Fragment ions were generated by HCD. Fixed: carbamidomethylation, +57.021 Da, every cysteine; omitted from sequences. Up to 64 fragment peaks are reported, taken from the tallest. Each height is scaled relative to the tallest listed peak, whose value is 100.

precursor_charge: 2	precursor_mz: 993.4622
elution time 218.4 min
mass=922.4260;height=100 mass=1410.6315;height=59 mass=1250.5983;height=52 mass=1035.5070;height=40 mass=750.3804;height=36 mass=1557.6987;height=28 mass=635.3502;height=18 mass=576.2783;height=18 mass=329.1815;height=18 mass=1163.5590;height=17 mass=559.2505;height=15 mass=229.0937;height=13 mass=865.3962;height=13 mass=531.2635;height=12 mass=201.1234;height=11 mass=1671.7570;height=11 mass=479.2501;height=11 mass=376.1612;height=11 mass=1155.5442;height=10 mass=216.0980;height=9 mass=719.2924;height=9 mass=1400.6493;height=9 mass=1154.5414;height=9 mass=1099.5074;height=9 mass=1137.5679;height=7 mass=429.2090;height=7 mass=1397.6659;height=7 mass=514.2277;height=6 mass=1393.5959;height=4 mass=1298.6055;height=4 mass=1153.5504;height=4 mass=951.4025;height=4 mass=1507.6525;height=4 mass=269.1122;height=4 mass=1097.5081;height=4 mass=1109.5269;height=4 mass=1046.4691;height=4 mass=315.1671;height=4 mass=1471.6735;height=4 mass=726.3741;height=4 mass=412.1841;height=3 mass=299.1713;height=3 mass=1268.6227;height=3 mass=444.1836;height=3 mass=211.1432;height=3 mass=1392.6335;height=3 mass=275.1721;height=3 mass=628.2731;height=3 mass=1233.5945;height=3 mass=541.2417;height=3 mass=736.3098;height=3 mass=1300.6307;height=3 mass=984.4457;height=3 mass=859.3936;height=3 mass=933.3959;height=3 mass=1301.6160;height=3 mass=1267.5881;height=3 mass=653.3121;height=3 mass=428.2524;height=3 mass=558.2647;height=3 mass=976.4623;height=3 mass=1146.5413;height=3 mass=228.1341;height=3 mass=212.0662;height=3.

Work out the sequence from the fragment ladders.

Since the precursor at m/z 993.4622 has charge 2+, its neutral mass is 1984.910 Da.

y-ion ladder, read starting at the C-terminus, from H2O plus a proton (19.018):
y2 269.1122: +250.0944 = tentatively S + Y, order unknown
y4 479.2501: +210.1379 = tentatively L/I + P, order unknown
y5 635.3502: +156.1001 = R
y6 750.3804: +115.0302 = D
y7 865.3962: +115.0158 = D
y8 922.4260: +57.0298 = G
y9 1035.5070: +113.0810 = L/I
y10 1163.5590: +128.0520 = Q
y11 1250.5983: +87.0393 = S
y12 1410.6315: +160.0332 = C(+57.02)
y13 1557.6987: +147.0672 = F
y14 1671.7570: +114.0583 = N
From: last y ion; to: whole peptide (MH+); difference: 314.16 = tentatively K + W, order unknown

b ions read from the N-terminal end; the starting point is a proton (1.007):
b2 201.1234: +200.1161 = tentatively L/I + S, or T + V, order unknown
b3 315.1671: +114.0437 = N
b4 429.2090: +114.0419 = N
b5 576.2783: +147.0693 = F
b6 736.3098: +160.0315 = C(+57.02)
b8 951.4025: +215.0927 = tentatively N + T, or Q + S, order unknown
b(n) 1507.6525: +556.2500 = an unresolved gap

Together the steps give [200.1161 Da]NNFCSQLGDDR[210.1379 Da][250.0944 Da], with each open stretch written as its mass. L stands for leucine or isoleucine, which have the same mass.

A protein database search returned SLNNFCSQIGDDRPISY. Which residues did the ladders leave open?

200.1161 Da is SL, whose residues add up to 200.116.
210.1379 Da is PI, whose residues add up to 210.137.
250.0944 Da is SY, whose residues add up to 250.095.
Calculated mass 1984.895 Da; observed 1984.910 Da.

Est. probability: 0.99
Ions assigned:
922.4260: y8
1410.6315: y12
1250.5983: y11
1035.5070: y9
750.3804: y6
1557.6987: y13
635.3502: y5
576.2783: b5
329.1815: internal SQI
1163.5590: y10
559.2505: b5-NH3
229.0937: internal NN
865.3962: y7
201.1234: b2
1671.7570: y14
479.2501: y4
376.1612: internal NNF
216.0980: internal SQ
719.2924: b6-NH3
429.2090: b4
1393.5959: y12-NH3
951.4025: b8
1507.6525: b13
269.1122: y2
1046.4691: b9-H2O
315.1671: b3
412.1841: b4-NH3
299.1713: internal QIG
444.1836: internal GDDR
211.1432: internal PI
1392.6335: y12-H2O
1233.5945: y11-NH3
736.3098: b6
984.4457: prec-H2O^2+
859.3936: b15^2+
933.3959: b8-H2O
558.2647: b5-H2O
1146.5413: y10-NH3
228.1341: internal LN